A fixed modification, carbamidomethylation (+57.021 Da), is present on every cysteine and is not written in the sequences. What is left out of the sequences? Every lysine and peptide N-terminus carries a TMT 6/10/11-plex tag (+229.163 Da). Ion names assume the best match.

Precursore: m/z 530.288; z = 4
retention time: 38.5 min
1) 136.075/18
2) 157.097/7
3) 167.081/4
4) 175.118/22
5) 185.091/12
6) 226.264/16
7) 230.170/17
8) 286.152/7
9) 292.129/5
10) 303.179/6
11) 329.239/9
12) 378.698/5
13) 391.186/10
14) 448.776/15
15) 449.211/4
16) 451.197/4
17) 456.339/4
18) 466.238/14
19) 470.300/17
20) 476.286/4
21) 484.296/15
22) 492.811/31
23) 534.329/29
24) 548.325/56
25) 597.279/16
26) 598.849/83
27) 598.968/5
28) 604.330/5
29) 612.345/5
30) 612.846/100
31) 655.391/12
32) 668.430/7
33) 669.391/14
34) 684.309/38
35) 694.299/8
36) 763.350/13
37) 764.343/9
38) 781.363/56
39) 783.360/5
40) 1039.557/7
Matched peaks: y1 +R (175.118) | y2 +Q (303.179) | y3 +Y (466.238) | y4 +M (597.279) | y5 +S (684.309) | y6 +P (781.363) | y6++ (391.186) | b1 +V (329.239) | b6++ (448.776) | b7++ +A (484.296) | b8++ +Q (548.325) | b9++ +E (612.846) | b10++ +L (669.391) | y2-NH3 (286.152) | y3-NH3 (449.211) | y6-H2O (763.350) | y6-NH3 (764.343) | b4-NH3 (668.430) | b9-NH3++ (604.330) | internal PS-CO (157.097) | internal PS-H2O (167.081) | internal PS (185.091) | internal YQ (292.129) | immonium Y (136.075) | intact tag (230.170)
Proposed peptide: VLSRPNAQELPSMYQR
Probability correct: 99%
Runners-up: none found
Modified residues: only the fixed ones
Theoretical neutral mass: 2117.1254 Da
Matched intensity: 67%
Backbone bonds with an ion: 11 of 15
Protein match: Prohibitin-2 (PHB2, Q99623)
Protein's organism: Homo sapiens
Measured neutral mass: 2117.123 Da
Residues the ladder does not order: L2-N6

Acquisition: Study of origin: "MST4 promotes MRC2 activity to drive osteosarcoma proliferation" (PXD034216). Sampled organism(s): Homo sapiens. Sample conditions: strain: SaOS-2; material: osteosarcoma cells; tmt mix: MST4 overexpression and empty vector control, three replicates each. For digestion, trypsin was used. Spectra were recorded on Orbitrap Fusion using HCD fragmentation.